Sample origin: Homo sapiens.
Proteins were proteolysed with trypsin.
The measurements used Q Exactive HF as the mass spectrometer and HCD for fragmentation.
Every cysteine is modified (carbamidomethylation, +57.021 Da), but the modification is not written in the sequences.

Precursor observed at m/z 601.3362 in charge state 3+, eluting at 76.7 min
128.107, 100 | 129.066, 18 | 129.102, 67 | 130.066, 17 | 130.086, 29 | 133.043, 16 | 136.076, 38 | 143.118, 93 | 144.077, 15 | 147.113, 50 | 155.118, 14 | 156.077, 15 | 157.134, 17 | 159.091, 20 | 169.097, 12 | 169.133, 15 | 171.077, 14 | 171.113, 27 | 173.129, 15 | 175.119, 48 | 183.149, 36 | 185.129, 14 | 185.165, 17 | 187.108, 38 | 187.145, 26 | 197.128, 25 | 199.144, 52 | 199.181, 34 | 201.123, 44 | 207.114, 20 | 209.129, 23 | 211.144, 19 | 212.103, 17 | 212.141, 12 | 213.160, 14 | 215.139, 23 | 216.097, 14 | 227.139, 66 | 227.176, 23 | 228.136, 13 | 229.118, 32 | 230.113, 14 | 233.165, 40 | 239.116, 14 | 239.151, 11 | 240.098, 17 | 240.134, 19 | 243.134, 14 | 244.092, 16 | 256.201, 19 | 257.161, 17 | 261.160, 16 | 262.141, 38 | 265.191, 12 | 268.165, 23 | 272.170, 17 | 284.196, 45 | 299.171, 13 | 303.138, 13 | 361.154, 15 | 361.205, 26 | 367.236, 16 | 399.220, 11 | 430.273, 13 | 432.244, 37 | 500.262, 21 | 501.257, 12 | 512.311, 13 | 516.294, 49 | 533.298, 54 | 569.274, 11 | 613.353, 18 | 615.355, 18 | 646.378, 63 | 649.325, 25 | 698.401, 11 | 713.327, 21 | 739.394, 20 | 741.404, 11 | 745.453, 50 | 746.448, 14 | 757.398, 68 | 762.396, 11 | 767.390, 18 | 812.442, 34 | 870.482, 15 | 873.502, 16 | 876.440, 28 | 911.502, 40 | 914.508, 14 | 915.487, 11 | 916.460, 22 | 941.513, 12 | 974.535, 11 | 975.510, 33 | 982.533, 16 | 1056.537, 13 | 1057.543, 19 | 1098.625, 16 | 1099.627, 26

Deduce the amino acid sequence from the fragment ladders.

The 3+ precursor at m/z 601.3362 corresponds to a neutral mass of 1800.987 Da.

y series, C-terminal residue first, counted from water plus a proton (19.018):
y1 147.113: +128.095 = K
y2 262.141: +115.028 = D
y3 361.205: +99.064 = V
y4 432.244: +71.039 = A
y5 533.298: +101.054 = T
y6 646.378: +113.080 = L/I
y7 745.453: +99.075 = V
y8 873.502: +128.049 = Q
Step from the final y ion to the whole peptide (MH+): 928.49 = residues not identified by this step

Stepping through the b ions from the N-terminus, beginning from a proton (1.007):
b2 171.113: +170.106 = perhaps A + V, or G + L/I (order unknown)
b3 284.196: +113.083 = L/I
b5 512.311: +228.115 = perhaps D + L/I, or E + V (order unknown)
b6 613.353: +101.042 = T
b7 741.404: +128.051 = Q
b? 1057.543: +316.139 = perhaps C(+57.02) + R (order unknown)

The complement of y 873.502 lies 188.10 from b 741.404: perhaps S + T (order unknown)

Result: <gap 170.106>L<gap 228.115>TQ<gap 188.10>QVLTAVDK, incomplete where a mass is shown. Mass does not tell L from I, so L stands for either.

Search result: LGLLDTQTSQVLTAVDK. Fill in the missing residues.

LG weighs 170.106, for the gap of 170.106.
LD weighs 228.111, for the gap of 228.115.
TS weighs 188.080, for the gap of 188.10.
Calculated mass 1800.983 Da; observed 1800.987 Da.

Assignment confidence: 0.99
Peaks accounted for:
143.118,a2
129.102,y1-H2O
646.378,y6
533.298,y5
147.113,y1
745.453,y7
284.196,b3
262.141,y2
432.244,y4
130.086,y1-NH3
171.113,b2
361.205,y3
1057.543,b10
256.201,a3
613.353,b6
873.502,y8
512.311,b5
741.404,b7